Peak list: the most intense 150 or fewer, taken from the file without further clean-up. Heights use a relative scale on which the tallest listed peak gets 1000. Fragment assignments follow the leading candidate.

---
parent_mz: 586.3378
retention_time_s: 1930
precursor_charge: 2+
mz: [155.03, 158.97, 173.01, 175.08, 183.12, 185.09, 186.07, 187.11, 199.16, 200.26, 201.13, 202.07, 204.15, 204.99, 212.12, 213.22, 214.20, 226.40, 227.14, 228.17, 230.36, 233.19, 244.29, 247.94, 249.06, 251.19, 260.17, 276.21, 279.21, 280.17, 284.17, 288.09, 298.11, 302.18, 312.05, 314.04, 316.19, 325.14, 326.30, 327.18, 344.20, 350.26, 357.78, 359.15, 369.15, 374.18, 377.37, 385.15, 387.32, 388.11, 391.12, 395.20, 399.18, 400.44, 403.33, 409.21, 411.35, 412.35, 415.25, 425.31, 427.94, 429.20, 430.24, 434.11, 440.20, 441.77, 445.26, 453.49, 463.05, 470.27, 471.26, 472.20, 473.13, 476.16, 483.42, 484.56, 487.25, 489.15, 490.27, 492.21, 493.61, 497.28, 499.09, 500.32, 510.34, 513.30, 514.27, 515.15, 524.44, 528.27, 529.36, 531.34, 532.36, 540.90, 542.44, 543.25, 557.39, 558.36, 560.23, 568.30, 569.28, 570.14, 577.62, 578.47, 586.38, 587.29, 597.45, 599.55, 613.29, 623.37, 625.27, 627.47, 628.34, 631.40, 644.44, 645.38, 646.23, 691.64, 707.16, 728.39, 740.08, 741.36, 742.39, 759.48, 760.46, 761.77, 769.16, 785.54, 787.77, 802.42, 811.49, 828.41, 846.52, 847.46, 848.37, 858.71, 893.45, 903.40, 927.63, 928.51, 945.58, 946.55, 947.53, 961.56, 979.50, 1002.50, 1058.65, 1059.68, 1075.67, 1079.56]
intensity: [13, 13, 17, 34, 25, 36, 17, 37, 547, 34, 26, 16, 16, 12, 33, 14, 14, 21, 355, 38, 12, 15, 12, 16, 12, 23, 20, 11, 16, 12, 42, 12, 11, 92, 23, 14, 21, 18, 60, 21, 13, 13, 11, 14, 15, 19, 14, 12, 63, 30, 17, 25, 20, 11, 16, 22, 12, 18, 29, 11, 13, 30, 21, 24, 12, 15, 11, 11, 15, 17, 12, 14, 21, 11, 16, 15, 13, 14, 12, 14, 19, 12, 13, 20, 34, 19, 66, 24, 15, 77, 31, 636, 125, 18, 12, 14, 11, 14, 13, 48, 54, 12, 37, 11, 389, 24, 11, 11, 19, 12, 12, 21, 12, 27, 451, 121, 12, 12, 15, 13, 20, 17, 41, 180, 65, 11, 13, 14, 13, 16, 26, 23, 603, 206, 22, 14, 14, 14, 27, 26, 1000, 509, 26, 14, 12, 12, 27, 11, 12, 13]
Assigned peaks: 175.08 y1 +R, 531.34 y5, 644.44 y6 +I, 759.48 y7 +D, 846.52 y8 +S, 945.58 y9 +V, 1058.65 y10 +I, 227.14 b2 +LI, 326.30 b3 +V, 528.27 b5 +SD, 514.27 y5-NH3, 627.47 y6-NH3, 742.39 y7-NH3, 828.41 y8-H2O, 927.63 y9-H2O, 510.34 b5-H2O, 199.16 a2, 515.15 y5-NH3 13C, 529.36 b5 13C, 532.36 y5 13C, 645.38 y6 13C, 760.46 y7 13C, 847.46 y8 13C, 946.55 y9 13C, 1059.68 y10 13C
Potential peptides:
* LIVSDIPGTTR	firm, 99%
Formula: C51H90N14O17
Monoisotopic mass: 1170.6608 Da
Precursor error: +0.2 ppm
Explained intensity: 66%
Bonds covered: 7 of 10
Observed mass: 1170.661 Da
Order not shown by the fragments: P7-T10

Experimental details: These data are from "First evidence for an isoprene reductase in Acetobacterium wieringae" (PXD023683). The sample was digested using trypsin. For these measurements the instrument was Orbitrap Fusion Lumos and fragmentation was done by HCD. Fragment tolerance: 0.5 m/z.